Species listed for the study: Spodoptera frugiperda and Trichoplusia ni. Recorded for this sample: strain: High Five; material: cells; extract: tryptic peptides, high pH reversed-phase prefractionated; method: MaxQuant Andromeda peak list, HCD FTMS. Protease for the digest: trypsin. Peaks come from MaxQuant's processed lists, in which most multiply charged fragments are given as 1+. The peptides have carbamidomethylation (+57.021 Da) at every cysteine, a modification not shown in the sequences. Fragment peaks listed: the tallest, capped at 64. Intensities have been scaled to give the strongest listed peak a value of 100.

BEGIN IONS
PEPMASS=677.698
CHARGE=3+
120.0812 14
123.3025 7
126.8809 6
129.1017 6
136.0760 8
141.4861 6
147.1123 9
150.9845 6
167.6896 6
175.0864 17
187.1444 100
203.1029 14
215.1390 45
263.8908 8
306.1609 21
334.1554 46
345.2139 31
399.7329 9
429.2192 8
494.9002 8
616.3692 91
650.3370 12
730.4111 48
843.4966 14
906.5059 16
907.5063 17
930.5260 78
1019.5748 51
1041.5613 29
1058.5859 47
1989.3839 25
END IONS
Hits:
1. TIMTINEAVQSLNPSVSVK [90%]
Chemical formula: C87H151N23O30S; Explained intensity: 59%; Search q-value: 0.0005
Interpreted peaks: 187.1444 is a2 | 616.3692 is y6 | 930.5260 is y9 | 730.4111 is y7 | 1058.5859 is y10 | 215.1390 is b2 | 1041.5613 is y10-NH3 | 843.4966 is y8 | 147.1123 is y1 | 429.2192 is b4-H2O | 129.1017 is y1-H2O